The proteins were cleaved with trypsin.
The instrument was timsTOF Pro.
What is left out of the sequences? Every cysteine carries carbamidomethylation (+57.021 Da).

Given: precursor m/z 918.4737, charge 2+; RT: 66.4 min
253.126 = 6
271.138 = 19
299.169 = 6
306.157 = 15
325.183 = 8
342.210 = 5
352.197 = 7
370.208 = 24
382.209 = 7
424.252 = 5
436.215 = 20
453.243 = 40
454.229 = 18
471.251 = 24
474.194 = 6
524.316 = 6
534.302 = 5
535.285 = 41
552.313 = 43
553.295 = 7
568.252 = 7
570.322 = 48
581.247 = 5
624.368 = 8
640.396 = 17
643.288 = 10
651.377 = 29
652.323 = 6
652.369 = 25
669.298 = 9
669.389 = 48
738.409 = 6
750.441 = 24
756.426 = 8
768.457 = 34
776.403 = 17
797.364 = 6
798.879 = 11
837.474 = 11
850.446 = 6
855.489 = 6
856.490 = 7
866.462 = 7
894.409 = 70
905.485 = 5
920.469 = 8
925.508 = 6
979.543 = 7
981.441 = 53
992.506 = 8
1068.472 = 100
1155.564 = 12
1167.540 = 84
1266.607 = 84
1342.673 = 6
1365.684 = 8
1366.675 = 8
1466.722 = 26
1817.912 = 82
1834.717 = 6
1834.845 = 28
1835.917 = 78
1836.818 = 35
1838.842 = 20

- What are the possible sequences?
  QAAVTVVVSSPQTFDMR (0.99)

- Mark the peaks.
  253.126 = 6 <b3-H2O>
271.138 = 19 <b3>
299.169 = 6 <?>
306.157 = 15 <y2>
325.183 = 8 <?>
342.210 = 5 <a4>
352.197 = 7 <b4-H2O>
370.208 = 24 <b4>
382.209 = 7 <?>
424.252 = 5 <?>
436.215 = 20 <?>
453.243 = 40 <b5-H2O>
454.229 = 18 <b5-NH3>
471.251 = 24 <b5>
474.194 = 6 <?>
524.316 = 6 <?>
534.302 = 5 <?>
535.285 = 41 <?>
552.313 = 43 <b6-H2O>
553.295 = 7 <b6-NH3>
568.252 = 7 <y4>
570.322 = 48 <b6>
581.247 = 5 <?>
624.368 = 8 <?>
640.396 = 17 <?>
643.288 = 10 <?>
651.377 = 29 <b7-H2O>
652.323 = 6 <?>
652.369 = 25 <b7-NH3>
669.298 = 9 <y5>
669.389 = 48 <b7>
738.409 = 6 <?>
750.441 = 24 <b8-H2O>
756.426 = 8 <?>
768.457 = 34 <b8>
776.403 = 17 <?>
797.364 = 6 <y6>
798.879 = 11 <?>
837.474 = 11 <b9-H2O>
850.446 = 6 <?>
855.489 = 6 <b9>
856.490 = 7 <b9 isotope>
866.462 = 7 <?>
894.409 = 70 <y7>
905.485 = 5 <?>
920.469 = 8 <?>
925.508 = 6 <?>
979.543 = 7 <?>
981.441 = 53 <y8>
992.506 = 8 <?>
1068.472 = 100 <y9>
1155.564 = 12 <?>
1167.540 = 84 <y10>
1266.607 = 84 <y11>
1342.673 = 6 <?>
1365.684 = 8 <y12>
1366.675 = 8 <?>
1466.722 = 26 <y13>
1817.912 = 82 <?>
1834.717 = 6 <?>
1834.845 = 28 <?>
1835.917 = 78 <precursor>
1836.818 = 35 <?>
1838.842 = 20 <?>